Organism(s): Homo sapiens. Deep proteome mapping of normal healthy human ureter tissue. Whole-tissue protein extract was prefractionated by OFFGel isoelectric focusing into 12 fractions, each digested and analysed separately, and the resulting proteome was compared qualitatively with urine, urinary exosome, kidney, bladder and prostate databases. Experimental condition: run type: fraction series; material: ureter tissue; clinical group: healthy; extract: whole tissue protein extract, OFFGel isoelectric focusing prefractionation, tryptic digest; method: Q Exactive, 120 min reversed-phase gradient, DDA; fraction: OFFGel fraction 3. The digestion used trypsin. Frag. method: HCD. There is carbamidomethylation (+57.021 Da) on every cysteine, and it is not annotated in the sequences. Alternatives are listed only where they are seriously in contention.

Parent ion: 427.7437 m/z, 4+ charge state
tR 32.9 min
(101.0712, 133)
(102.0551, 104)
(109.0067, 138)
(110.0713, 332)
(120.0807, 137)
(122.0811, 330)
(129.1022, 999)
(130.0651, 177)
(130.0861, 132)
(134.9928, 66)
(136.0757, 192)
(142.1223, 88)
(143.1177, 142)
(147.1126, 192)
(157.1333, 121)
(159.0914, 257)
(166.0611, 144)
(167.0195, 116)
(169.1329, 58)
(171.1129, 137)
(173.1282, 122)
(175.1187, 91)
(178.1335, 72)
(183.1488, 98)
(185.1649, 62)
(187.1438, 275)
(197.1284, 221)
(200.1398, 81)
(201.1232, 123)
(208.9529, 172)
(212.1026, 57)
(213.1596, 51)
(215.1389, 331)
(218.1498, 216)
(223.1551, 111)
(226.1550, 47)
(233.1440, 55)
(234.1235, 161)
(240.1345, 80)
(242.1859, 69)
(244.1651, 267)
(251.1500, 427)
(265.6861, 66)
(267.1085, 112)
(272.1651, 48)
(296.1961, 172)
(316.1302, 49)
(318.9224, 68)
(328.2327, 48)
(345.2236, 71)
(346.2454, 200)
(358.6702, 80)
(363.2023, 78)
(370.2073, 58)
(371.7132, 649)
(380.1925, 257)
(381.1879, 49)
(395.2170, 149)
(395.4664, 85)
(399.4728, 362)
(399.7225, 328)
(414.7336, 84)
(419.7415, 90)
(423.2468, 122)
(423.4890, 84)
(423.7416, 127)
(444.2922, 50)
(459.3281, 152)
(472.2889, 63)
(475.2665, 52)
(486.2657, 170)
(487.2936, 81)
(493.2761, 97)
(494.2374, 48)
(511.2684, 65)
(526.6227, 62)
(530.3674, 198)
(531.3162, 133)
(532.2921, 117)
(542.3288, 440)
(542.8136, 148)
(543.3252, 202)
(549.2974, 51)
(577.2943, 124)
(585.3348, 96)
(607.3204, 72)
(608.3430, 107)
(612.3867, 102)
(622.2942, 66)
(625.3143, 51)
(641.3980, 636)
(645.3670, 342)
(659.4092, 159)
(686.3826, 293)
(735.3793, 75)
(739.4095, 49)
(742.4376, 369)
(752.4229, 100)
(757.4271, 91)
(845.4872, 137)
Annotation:
- y1, 147.1126
- y2, 218.1498
- y3, 346.2454
- y4, 459.3281
- y5, 530.3674
- y5(2+), 265.6861
- y6, 659.4092
- y7, 845.4872
- y7(2+), 423.2468
- y8(2+), 487.2936
- y10(2+), 608.3430
- y13(3+), 532.2921
- y13(4+), 399.4728
- b2, 251.1500
- b3, 380.1925
- b4, 493.2761
- b5, 607.3204
- b6, 735.3793
- b10(2+), 625.3143
- y1-H2O, 129.1022
- y1-NH3, 130.0861
- y2-H2O, 200.1398
- y2-NH3, 201.1232
- y3-H2O, 328.2327
- y6-H2O, 641.3980
- y7-NH3(2+), 414.7336
- y9-NH3(2+), 542.8136
- b4-H2O, 475.2665
- a2, 223.1551
- parent-NH3(4+), 423.4890
- HELN internal, 494.2374
- imm. Q, 101.0712
- imm. E, 102.0551
- imm. H, 110.0713
- imm. W, 159.0914
- y13(4+) 13C, 399.7225
- parent-NH3(4+) 13C, 423.7416
Likeliest peptide: LHELNQKWEALKAK - secure, 99%
Formula: C78H126N22O21 | Theoretical neutral mass: 1706.9468 Da | Precursor error: -0.6 ppm | Share of listed intensity explained: 44% | Backbone bonds with an ion: 13 of 13 | From protein: Spectrin alpha chain, non-erythrocytic 1 (SPTAN1, Q13813) | Organism: Homo sapiens